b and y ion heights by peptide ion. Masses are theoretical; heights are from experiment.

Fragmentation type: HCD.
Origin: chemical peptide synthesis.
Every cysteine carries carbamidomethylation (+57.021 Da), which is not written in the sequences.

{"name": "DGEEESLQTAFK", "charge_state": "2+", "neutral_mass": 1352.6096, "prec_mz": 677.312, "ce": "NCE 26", "peaks": [[147.113, 22, "y1"], [173.056, 35, "b2"], [294.181, 35, "y2"], [302.098, 79, "b3"], [365.218, 24, "y3"], [397.724, 2, "y7^2+"], [431.141, 33, "b4"], [466.266, 50, "y4"], [526.767, 4, "y9^2+"], [560.183, 17, "b5"], [591.288, 3, "y10^2+"], [594.325, 45, "y5"], [619.799, 1, "y11^2+"], [647.216, 7, "b6"], [707.409, 35, "y6"], [760.300, 5, "b7"], [794.441, 100, "y7"], [888.358, 3, "b8"], [923.483, 78, "y8"], [989.406, 3, "b9"], [1052.526, 65, "y9"], [1060.443, 2, "b10"], [1181.568, 3, "y10"], [1207.511, 1, "b11"]]}

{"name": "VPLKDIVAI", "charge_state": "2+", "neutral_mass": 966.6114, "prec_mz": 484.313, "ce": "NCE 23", "peaks": [[132.102, 35, "y1"], [197.128, 8, "b2"], [203.139, 49, "y2"], [302.207, 2, "y3"], [310.213, 1, "b3"], [333.713, 1, "b6^2+"], [383.247, 8, "b7^2+"], [418.766, 27, "b8^2+"], [434.779, 100, "y8^2+"], [553.334, 1, "b5"], [658.413, 4, "y6"], [666.419, 16, "b6"], [765.487, 60, "b7"], [771.497, 15, "y7"], [836.524, 53, "b8"], [868.550, 16, "y8"]]}

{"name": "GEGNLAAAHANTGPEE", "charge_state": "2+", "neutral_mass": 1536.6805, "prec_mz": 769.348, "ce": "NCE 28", "peaks": [[148.060, 8, "y1"], [187.071, 21, "b2"], [244.093, 6, "b3"], [277.103, 4, "y2"], [358.136, 19, "b4"], [374.156, 100, "y3"], [431.177, 48, "y4"], [471.220, 28, "b5"], [532.225, 25, "y5"], [542.257, 12, "b6"], [582.773, 4, "b13^2+"], [613.294, 6, "b7"], [631.300, 7, "b14^2+"], [646.268, 7, "y6"], [676.315, 5, "y14^2+"], [684.331, 4, "b8"], [695.821, 16, "b15^2+"], [717.305, 5, "y7"], [821.390, 12, "b9"], [854.364, 17, "y8"], [892.427, 14, "b10"], [925.401, 26, "y9"], [996.438, 49, "y10"], [1006.470, 27, "b11"], [1067.475, 73, "y11"], [1107.518, 26, "b12"], [1164.539, 42, "b13"], [1180.559, 14, "y12"], [1294.602, 2, "y13"], [1351.624, 4, "y14"], [1390.635, 2, "b15"]]}

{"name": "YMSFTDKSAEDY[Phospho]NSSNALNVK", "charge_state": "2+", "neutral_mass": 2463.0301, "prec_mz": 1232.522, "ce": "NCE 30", "peaks": [[147.113, 18, "y1"], [246.181, 33, "y2"], [295.111, 40, "b2"], [360.224, 100, "y3"], [382.143, 30, "b3"], [473.308, 63, "y4"], [544.345, 35, "y5"], [630.259, 12, "b5"], [658.388, 25, "y6"], [745.286, 26, "b6"], [745.420, 21, "y7"], [832.452, 26, "y8"], [860.383, 30, "y15^2+"], [873.381, 19, "b7"], [917.896, 14, "y16^2+"], [946.495, 28, "y9"], [960.413, 53, "b8"], [968.420, 35, "y17^2+"], [996.372, 57, "b17^2+"], [1031.450, 30, "b9"], [1041.954, 24, "y18^2+"], [1085.470, 41, "y19^2+"], [1150.991, 16, "y20^2+"], [1159.470, 13, "b20^2+"], [1160.493, 37, "b10"], [1189.525, 34, "y10"], [1275.520, 32, "b11"], [1304.552, 31, "y11"], [1504.632, 19, "y13"], [1591.664, 38, "y14"]]}

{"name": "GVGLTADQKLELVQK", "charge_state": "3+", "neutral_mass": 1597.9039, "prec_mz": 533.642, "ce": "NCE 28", "peaks": [[147.113, 3, "y1"], [157.097, 17, "b2"], [214.119, 7, "b3"], [275.171, 4, "y2"], [327.203, 2, "b4"], [374.240, 2, "y3"], [487.324, 3, "y4"], [493.306, 3, "y8^2+"], [550.819, 3, "y9^2+"], [586.338, 8, "y10^2+"], [616.366, 2, "y5"], [636.862, 34, "y11^2+"], [693.404, 6, "y12^2+"], [721.914, 100, "y13^2+"], [729.451, 4, "y6"], [857.545, 2, "y7"], [985.604, 1, "y8"], [1100.631, 2, "y9"]]}

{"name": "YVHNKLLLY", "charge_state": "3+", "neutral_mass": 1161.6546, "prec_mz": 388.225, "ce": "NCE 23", "peaks": [[182.081, 100, "y1"], [263.139, 4, "b2"], [295.165, 7, "y2"], [378.214, 10, "b6^2+"], [400.198, 7, "b3"], [434.756, 43, "b7^2+"], [450.769, 6, "y7^2+"], [491.298, 67, "b8^2+"], [500.303, 22, "y8^2+"], [514.241, 2, "b4"], [642.336, 5, "b5"], [755.420, 18, "b6"], [763.471, 2, "y6"], [868.504, 27, "b7"]]}